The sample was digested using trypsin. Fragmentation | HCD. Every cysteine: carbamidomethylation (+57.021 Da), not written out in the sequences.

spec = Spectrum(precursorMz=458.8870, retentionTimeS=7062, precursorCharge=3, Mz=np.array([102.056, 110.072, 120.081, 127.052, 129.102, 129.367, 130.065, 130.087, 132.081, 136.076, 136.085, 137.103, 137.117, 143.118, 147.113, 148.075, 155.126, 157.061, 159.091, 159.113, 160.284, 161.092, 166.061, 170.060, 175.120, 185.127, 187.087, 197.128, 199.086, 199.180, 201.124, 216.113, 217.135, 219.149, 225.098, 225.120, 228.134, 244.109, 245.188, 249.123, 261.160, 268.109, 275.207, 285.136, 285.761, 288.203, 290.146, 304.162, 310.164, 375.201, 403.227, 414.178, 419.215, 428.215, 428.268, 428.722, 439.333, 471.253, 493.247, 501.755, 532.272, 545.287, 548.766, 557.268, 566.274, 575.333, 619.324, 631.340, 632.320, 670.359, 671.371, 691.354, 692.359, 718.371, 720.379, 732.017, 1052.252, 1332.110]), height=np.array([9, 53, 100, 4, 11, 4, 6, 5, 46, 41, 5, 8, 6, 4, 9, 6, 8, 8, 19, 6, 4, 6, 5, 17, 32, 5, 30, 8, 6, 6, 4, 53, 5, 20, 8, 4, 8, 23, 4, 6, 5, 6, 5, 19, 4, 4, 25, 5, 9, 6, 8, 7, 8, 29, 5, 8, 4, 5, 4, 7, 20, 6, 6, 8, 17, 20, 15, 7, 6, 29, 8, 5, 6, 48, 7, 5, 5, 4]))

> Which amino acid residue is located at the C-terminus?
R = arginine.

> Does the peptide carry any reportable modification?
Yes. What should be reported: deamidation on N10.

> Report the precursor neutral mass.
Neutral mass: 1373.639 Da; formula: (m/z − 1.00728) × 3.

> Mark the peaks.
175.120 y1+
290.146 y2+
403.227 y3+
532.272 y4+
631.340 y5+
718.371 y6+
428.215 y7++
501.755 y8++
566.274 y9++
244.109 b2+
419.215 y7-H2O++
493.247 y8-NH3++
557.268 y9-H2O++
216.113 a2+
225.098 int. HS
285.136 int. FH
414.178 int. EFH
102.056 imm. E
110.072 imm. H
120.081 imm. F
159.091 imm. W

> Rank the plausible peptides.
GWEFHSVELN(+0.98)R
Reliability: confident
Not ruled out: none in contention

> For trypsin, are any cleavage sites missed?
It has none.

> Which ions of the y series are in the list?
y1, y2, y3, y4, y5, y6, y7, y8 and y9.

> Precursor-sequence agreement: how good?
Error in ppm: +2.0 (calculated m/z 458.8861).